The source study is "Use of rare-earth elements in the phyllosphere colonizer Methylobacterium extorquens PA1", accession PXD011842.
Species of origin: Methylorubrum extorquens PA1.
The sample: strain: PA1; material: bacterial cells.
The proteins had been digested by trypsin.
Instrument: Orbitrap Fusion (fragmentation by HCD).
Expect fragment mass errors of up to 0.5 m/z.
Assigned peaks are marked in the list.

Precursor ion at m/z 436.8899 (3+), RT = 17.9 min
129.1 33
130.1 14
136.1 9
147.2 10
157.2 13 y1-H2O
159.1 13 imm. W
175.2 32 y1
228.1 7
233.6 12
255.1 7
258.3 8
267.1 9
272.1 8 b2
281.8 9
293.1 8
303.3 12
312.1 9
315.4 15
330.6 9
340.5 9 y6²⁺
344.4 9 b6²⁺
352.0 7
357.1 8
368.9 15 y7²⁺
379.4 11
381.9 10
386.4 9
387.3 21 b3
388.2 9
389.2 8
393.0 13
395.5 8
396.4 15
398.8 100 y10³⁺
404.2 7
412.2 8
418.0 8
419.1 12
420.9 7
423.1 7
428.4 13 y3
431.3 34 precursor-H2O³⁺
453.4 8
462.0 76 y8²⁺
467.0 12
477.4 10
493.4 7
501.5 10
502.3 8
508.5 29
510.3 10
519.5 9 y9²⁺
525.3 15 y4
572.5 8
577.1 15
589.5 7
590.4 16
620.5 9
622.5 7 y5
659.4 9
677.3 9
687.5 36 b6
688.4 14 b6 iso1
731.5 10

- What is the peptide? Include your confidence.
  {"DRDWGGPPPRR": "99%"}

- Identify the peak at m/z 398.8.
  The signal at m/z 398.8 is annotated y10³⁺: the last 10 residues (RDWGGPPPRR), charge 3+.

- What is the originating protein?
  Uncharacterized protein (TK0001_3328, A0A2N9ARY1), residues 44 to 54 (shared; other genes: 1).

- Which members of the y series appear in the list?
  y1, y3, y4, y5, y6, y7, y8, y9 and y10.

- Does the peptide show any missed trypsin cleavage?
  2 (after R2 and R10).